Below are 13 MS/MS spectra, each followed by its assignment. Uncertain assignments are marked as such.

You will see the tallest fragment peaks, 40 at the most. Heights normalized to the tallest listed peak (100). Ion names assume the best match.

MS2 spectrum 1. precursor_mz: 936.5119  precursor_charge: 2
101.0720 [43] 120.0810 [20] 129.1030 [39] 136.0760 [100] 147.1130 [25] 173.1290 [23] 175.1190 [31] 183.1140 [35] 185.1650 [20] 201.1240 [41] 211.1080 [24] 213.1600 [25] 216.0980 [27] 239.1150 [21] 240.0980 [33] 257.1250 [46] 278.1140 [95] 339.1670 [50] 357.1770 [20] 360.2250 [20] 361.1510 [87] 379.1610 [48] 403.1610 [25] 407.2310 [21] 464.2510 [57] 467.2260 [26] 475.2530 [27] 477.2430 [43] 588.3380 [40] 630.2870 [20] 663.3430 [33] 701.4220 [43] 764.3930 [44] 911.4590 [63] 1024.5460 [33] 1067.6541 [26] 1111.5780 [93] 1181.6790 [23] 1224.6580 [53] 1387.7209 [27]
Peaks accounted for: 129.10: y1-H2O+ | 136.08: immonium Y | 147.11: y1+ | 278.11: b2+ | 360.23: y3+ | 361.15: b3-H2O+ | 379.16: b3+ | 475.25: y4+ | 588.34: y5+ | 701.42: y6+ | 1067.65: y10+ | 1181.68: y11+
Putative peptide: YNTVGGVNGPLVILDNVK - 99%
Calculated monoisotopic mass: 1871.0153 Da; Share of listed intensity explained: 37%; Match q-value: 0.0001; Protein's organism: Neurospora crassa; Precursor neutral mass: 1871.009 Da

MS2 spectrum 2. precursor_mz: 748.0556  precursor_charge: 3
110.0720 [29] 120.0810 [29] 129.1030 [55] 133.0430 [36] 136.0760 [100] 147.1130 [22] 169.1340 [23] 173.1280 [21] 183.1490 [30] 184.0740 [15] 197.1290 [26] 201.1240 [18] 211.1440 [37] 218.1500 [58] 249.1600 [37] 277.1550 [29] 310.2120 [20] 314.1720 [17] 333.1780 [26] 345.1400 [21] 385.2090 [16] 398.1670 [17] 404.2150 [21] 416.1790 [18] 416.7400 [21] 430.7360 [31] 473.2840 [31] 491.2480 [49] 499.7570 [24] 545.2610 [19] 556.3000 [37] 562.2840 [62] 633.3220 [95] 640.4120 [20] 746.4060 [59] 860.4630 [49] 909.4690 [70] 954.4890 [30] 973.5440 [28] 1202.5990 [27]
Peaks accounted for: 110.07: immonium H | 129.10: y1-H2O+ | 133.04: immonium C(cam) | 136.08: immonium Y | 147.11: y1+ | 169.13: PV-CO internal | 183.15: a2+ | 197.13: PV internal | 201.12: y2-NH3+ | 211.14: b2+ | 218.15: y2+ | 249.16: IY-CO internal | 277.16: IY internal | 310.21: b3+ | 333.18: y3+ | 345.14: ASAD internal | 404.22: y4+ | 430.74: b9++ | 491.25: y5+ | 545.26: y6-NH3+ | 562.28: y6+ | 633.32: y7+ | 746.41: y8+ | 860.46: b9+ | 909.47: y9+ | 973.54: b10+ | 1202.60: b12-H2O+
Putative peptide: IPVLGHADGLC[Carbamidomethyl]SIYLAASADAK - 99%
Calculated monoisotopic mass: 2241.1464 Da; Share of listed intensity explained: 78%; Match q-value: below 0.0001; Protein's organism: Neurospora crassa; Precursor neutral mass: 2241.145 Da

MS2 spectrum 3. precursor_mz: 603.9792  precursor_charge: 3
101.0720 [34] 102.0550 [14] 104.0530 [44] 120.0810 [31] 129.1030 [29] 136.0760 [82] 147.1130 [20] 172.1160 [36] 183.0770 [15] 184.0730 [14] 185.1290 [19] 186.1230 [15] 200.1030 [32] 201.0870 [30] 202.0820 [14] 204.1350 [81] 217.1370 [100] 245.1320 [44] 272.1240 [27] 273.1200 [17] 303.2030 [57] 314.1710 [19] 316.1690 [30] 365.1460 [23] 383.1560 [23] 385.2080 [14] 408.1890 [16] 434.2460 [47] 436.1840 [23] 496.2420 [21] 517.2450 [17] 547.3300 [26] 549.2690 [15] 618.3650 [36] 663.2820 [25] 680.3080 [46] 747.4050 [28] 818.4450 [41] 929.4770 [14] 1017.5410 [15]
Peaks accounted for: 101.07: immonium Q | 102.06: immonium E | 104.05: immonium M | 129.10: y1-H2O+ | 136.08: immonium Y | 147.11: y1+ | 183.08: AE-H2O internal | 184.07: SN-H2O internal | 185.13: LA internal | 186.12: y2-H2O+ | 200.10: AQ internal | 201.09: AE internal | 202.08: SN internal | 204.14: y2+ | 217.14: a2+ | 245.13: b2+ | 272.12: AEA internal | 273.12: ASN internal | 303.20: y3+ | 314.17: EAL internal | 316.17: b3+ | 365.15: SNY internal | 385.21: AEAL internal | 434.25: y4+ | 436.18: ASNY internal | 517.25: b5+ | 547.33: y5+ | 618.37: y6+ | 663.28: b6-NH3+ | 680.31: b6+ | 747.41: y7+ | 818.45: y8+ | 929.48: y9-NH3+ | 1017.54: y10+
Putative peptide: MLASNYLAQAEALMVGK - 99%
Calculated monoisotopic mass: 1808.9165 Da; Share of listed intensity explained: 89%; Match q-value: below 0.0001; Protein's organism: Neurospora crassa; Precursor neutral mass: 1808.916 Da

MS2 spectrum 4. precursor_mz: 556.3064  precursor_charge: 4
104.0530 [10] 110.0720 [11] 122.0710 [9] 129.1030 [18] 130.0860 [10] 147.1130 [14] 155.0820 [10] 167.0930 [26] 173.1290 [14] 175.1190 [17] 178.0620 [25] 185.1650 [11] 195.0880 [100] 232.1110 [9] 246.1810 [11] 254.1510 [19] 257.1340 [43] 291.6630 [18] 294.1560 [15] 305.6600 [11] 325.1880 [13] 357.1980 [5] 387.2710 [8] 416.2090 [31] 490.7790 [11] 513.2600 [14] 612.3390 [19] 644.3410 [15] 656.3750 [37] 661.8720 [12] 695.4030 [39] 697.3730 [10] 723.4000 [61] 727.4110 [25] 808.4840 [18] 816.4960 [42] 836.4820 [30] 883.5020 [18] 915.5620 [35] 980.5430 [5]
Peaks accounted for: 104.05: immonium M | 129.10: y1-H2O+ | 130.09: y1-NH3+ | 147.11: y1+ | 232.11: a2+ | 246.18: y2+ | 257.13: b4++ | 305.66: b5++ | 416.21: b3+ | 513.26: b4+ | 612.34: y12-CH4SO++ | 644.34: y12++ | 695.40: a6+ | 723.40: b6+ | 808.48: a7+ | 836.48: b7+
Putative peptide: C[Carbamidomethyl]VRPPIIVGDISRPAPM[Oxidation]TVK - 90%
Calculated monoisotopic mass: 2221.2075 Da; Share of listed intensity explained: 42%; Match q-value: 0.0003; Protein's organism: Neurospora crassa; Precursor neutral mass: 2221.196 Da

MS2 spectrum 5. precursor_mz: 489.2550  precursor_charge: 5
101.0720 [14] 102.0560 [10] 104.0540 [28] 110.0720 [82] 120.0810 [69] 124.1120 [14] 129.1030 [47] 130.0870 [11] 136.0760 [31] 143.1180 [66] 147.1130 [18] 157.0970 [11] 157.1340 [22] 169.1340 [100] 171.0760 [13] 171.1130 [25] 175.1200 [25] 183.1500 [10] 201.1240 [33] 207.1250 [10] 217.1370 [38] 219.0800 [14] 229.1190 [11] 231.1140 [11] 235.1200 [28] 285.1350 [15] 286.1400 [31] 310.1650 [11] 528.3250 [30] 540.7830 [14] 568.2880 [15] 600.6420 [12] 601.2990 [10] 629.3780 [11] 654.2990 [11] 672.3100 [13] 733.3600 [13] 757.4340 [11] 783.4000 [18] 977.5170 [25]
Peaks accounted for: 101.07: immonium Q | 104.05: immonium M | 110.07: immonium H | 129.10: y1-H2O+ | 130.09: y1-NH3+ | 136.08: immonium Y | 147.11: y1+ | 217.14: a2+ | 286.14: GLD internal | 528.33: y4+ | 568.29: y15+++ | 600.64: y16+++ | 601.30: y10++ | 629.38: y5+ | 757.43: y6+ | 783.40: y14++ | 977.52: y8+
Putative peptide: LMGLDLPHGGHLSHGYQTPQRK - 90%
Calculated monoisotopic mass: 2441.2386 Da; Share of listed intensity explained: 44%; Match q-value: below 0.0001; Protein's organism: Neurospora crassa; Precursor neutral mass: 2441.239 Da

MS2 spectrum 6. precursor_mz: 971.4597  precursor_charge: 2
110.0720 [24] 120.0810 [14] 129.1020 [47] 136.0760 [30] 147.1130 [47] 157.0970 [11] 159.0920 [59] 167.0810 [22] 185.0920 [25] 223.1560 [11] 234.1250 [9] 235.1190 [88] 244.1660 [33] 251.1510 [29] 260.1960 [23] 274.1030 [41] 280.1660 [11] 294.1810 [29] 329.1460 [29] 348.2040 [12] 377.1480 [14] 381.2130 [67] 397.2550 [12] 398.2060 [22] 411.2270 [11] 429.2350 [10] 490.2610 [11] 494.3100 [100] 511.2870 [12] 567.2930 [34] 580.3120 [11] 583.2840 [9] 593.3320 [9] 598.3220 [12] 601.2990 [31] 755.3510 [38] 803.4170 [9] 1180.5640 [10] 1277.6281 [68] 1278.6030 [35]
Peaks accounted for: 110.07: immonium H | 129.10: y1-H2O+ | 136.08: immonium Y | 147.11: y1+ | 159.09: immonium W | 260.20: y2+ | 348.20: PHI internal | 397.26: y3+ | 494.31: y4+ | 601.30: b6-CH4SO+ | 1180.56: y11+ | 1277.63: y12+
Putative peptide: YGPSLM[Oxidation]PGGDEAAWPHIK - 90%
Calculated monoisotopic mass: 1940.9091 Da; Share of listed intensity explained: 41%; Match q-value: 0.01; Protein's organism: Neurospora crassa; Precursor neutral mass: 1940.905 Da

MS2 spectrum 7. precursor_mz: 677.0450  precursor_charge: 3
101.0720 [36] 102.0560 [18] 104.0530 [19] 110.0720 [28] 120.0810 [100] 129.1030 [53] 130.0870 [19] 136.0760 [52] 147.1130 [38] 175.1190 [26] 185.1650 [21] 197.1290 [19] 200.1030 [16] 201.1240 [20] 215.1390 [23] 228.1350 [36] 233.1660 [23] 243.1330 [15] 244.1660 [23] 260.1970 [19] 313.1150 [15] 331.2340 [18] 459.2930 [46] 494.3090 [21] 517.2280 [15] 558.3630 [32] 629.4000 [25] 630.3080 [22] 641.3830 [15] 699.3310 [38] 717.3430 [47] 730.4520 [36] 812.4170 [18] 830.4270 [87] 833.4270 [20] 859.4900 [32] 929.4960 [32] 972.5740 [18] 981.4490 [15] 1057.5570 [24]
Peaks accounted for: 101.07: immonium Q | 102.06: immonium E | 129.10: y1-H2O+ | 130.09: y1-NH3+ | 147.11: y1+ | 200.10: GAA internal | 201.12: IS internal | 215.14: LE-CO internal | 228.14: VQ internal | 243.13: LE internal | 260.20: y2+ | 331.23: y3+ | 459.29: y5+ | 517.23: b5+ | 558.36: y6+ | 629.40: y7+ | 630.31: b6+ | 699.33: b7-H2O+ | 717.34: b7+ | 730.45: y8+ | 812.42: b8-H2O+ | 830.43: b8+ | 859.49: y9+ | 929.50: b9+ | 972.57: y10+ | 1057.56: b10+
Putative peptide: KGESDISIVQLETAVGAAIK - 99%
Calculated monoisotopic mass: 2028.1103 Da; Share of listed intensity explained: 66%; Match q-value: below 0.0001; Protein's organism: Neurospora crassa; Precursor neutral mass: 2028.113 Da

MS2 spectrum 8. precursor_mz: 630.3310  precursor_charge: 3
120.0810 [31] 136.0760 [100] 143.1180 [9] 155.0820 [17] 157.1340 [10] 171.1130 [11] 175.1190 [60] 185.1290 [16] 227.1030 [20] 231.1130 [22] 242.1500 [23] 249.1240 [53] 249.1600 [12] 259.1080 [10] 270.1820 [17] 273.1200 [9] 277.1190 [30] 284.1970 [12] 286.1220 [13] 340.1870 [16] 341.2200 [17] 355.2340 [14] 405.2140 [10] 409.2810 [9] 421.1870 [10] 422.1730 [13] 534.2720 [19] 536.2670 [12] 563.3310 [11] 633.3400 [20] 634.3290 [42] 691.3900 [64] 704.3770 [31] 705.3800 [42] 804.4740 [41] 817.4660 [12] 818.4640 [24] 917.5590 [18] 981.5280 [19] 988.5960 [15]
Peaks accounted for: 120.08: immonium F | 136.08: immonium Y | 405.21: b3+ | 634.33: y5+
Putative peptide: QYLPELIPGMLPENFK - 55%
Precursor neutral mass: 1887.971 Da

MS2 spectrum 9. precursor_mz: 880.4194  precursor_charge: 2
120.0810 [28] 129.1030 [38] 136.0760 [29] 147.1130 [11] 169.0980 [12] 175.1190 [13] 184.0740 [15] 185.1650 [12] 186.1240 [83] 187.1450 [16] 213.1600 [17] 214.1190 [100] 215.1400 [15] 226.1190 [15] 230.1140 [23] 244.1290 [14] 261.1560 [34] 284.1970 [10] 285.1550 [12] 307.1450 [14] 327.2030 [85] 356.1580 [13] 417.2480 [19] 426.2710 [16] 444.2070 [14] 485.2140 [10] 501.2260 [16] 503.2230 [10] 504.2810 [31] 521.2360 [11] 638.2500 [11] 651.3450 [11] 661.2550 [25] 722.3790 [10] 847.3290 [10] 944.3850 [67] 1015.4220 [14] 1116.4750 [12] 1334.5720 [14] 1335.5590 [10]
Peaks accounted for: 120.08: immonium F | 129.10: y1-H2O+ | 147.11: y1+ | 169.10: AP internal | 185.17: VL-CO internal | 186.12: a2+ | 213.16: VL internal | 214.12: b2+ | 284.20: LVA internal | 307.15: y2+ | 327.20: b3+ | 426.27: b4+ | 444.21: y3+ | 501.23: y4+ | 638.25: PWC[Carbamidomethyl]GH internal | 661.26: y5+ | 847.33: y6+ | 944.39: y7+ | 1015.42: y8+ | 1116.48: y9+ | 1334.57: y11+
Putative peptide: NVLVAFTAPWC[Carbamidomethyl]GHC[Carbamidomethyl]K - 99%
Calculated monoisotopic mass: 1758.8334 Da; Share of listed intensity explained: 66%; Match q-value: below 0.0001; Protein's organism: Neurospora crassa; Precursor neutral mass: 1758.824 Da

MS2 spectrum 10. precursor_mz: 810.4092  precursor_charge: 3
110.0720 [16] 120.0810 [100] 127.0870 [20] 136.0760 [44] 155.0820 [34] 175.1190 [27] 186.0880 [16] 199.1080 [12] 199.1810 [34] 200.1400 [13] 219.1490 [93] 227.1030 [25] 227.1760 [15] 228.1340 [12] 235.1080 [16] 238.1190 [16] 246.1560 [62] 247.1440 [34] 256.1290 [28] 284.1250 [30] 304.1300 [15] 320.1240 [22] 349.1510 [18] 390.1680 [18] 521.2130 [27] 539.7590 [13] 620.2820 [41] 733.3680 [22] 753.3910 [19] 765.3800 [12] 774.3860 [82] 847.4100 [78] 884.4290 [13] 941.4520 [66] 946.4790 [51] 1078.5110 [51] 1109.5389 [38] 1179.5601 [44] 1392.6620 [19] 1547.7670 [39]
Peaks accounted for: 110.07: immonium H | 120.08: immonium F | 127.09: PG-CO internal | 136.08: immonium Y | 155.08: PG internal | 175.12: y1+ | 186.09: AN internal | 200.14: NL-CO internal | 219.15: a2+ | 228.13: NL internal | 235.11: FS internal | 238.12: PGT-H2O internal | 247.14: b2+ | 256.13: PGT internal | 349.15: YAN internal | 539.76: y10++ | 753.39: y7+ | 765.38: y15-H2O++ | 774.39: y15++ | 884.43: y8+ | 941.45: y9+ | 1078.51: y10+ | 1179.56: y11+ | 1547.77: y15+
Putative peptide: VFSSYANLPGTITHGMYSSAAVR - 90%
Calculated monoisotopic mass: 2428.1845 Da; Share of listed intensity explained: 62%; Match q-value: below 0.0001; Protein's organism: Neurospora crassa; Precursor neutral mass: 2428.206 Da

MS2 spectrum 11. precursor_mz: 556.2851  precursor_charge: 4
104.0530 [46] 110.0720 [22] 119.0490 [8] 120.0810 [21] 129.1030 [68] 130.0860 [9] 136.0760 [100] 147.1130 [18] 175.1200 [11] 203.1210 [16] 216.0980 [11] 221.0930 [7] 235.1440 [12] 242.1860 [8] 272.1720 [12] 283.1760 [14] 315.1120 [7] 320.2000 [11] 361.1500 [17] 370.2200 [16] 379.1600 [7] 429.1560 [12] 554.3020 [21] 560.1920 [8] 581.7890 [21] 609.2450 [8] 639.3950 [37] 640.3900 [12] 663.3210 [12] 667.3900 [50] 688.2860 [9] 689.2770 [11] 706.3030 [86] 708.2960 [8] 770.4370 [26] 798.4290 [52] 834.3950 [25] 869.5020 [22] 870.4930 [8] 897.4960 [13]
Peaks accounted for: 104.05: immonium M | 129.10: y1-H2O+ | 130.09: y1-NH3+ | 136.08: immonium Y | 147.11: y1+ | 216.10: GGT internal | 221.09: YG internal | 242.19: IK internal | 283.18: KPG internal | 315.11: PGC[Carbamidomethyl] internal | 370.22: b3+ | 379.16: YGGT internal | 429.16: PGC[Carbamidomethyl]N internal | 554.30: b5+ | 560.19: PGC[Carbamidomethyl]NM internal | 581.79: y11++ | 609.25: y5+ | 639.40: a6+ | 663.32: y12++ | 667.39: b6+ | 689.28: y6-NH3+ | 706.30: y6+ | 770.44: a7+ | 798.43: b7+ | 834.40: y7+ | 869.50: a8+ | 897.50: b8+
Putative peptide: VNRPSIMVYGGTIKPGC[Carbamidomethyl]NMK - 99%
Calculated monoisotopic mass: 2221.1170 Da; Share of listed intensity explained: 81%; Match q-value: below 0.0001; Protein's organism: Neurospora crassa; Precursor neutral mass: 2221.111 Da

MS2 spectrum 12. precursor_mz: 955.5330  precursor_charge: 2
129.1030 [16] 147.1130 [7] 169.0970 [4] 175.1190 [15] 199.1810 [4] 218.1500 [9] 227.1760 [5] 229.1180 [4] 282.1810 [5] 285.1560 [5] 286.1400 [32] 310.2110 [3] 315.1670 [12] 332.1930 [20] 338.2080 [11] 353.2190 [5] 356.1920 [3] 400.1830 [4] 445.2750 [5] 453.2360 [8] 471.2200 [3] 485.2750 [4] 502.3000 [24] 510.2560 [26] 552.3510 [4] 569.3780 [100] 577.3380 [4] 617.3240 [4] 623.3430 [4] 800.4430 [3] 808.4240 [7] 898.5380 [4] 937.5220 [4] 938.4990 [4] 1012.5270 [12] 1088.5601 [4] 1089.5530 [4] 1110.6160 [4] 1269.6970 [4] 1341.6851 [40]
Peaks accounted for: 169.10: PA internal | 175.12: y1+ | 199.18: a2+ | 227.18: b2+ | 229.12: LD internal | 282.18: PAL internal | 552.35: y5-NH3+ | 569.38: y5+ | 800.44: b7+ | 898.54: y8+ | 1012.53: b9+ | 1110.62: y10+ | 1341.69: b12+
Putative peptide: IIMATNRPDTLDPALLR - 90%
Calculated monoisotopic mass: 1909.0455 Da; Share of listed intensity explained: 47%; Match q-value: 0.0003; Protein's organism: Neurospora crassa; Precursor neutral mass: 1909.051 Da

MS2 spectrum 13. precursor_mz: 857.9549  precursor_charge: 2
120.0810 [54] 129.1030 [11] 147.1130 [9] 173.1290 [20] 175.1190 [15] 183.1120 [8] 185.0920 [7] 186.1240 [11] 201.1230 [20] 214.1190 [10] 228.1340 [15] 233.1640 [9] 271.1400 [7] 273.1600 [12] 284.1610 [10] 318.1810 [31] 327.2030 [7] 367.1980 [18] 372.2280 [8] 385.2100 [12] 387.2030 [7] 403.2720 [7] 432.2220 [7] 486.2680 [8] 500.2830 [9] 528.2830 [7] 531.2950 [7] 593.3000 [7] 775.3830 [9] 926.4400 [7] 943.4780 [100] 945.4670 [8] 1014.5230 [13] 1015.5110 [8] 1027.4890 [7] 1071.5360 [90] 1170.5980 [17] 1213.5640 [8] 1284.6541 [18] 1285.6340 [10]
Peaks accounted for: 120.08: immonium F | 175.12: y1+ | 186.12: NV-CO internal | 214.12: NV internal | 228.13: IN internal | 271.14: NVG internal | 318.18: b3+ | 327.20: INV internal | 432.22: GFIN internal | 528.28: b5-NH3+ | 775.38: y8+ | 926.44: y10-NH3+ | 943.48: y10+ | 1014.52: y11+ | 1071.54: y12+ | 1170.60: y13+ | 1284.65: y14+
Putative peptide: IGFINVGAPAGGMNAAVR - 90%
Calculated monoisotopic mass: 1713.8985 Da; Share of listed intensity explained: 65%; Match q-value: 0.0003; Protein's organism: Neurospora crassa; Precursor neutral mass: 1713.895 Da

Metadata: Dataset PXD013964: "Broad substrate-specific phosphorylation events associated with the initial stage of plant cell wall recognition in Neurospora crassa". Sample from Neurospora crassa. The study asks how Neurospora crassa changes protein phosphorylation in the first minutes after sensing plant cell wall-related sugars. Sucrose-grown wild-type mycelium was starved briefly, then shifted for 2 min to D-galacturonic acid plus L-rhamnose, D-glucose, D-xylose, cellobiose or glucomannodextrins, or kept for 1 h without carbon, with 4 biological replicates. Global proteome and IMAC-enriched phosphoproteome were measured label-free. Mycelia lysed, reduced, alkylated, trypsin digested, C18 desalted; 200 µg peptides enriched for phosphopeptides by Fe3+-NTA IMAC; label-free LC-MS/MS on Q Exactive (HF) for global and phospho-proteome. Sample conditions: strain: FGSC 2489; genotype: wild type; medium: Vogel's salts, pre-grown on 2% sucrose; treatment: D-galacturonic acid + L-rhamnose; dose: 1 mM each; time: 2 minute. The digestion used trypsin.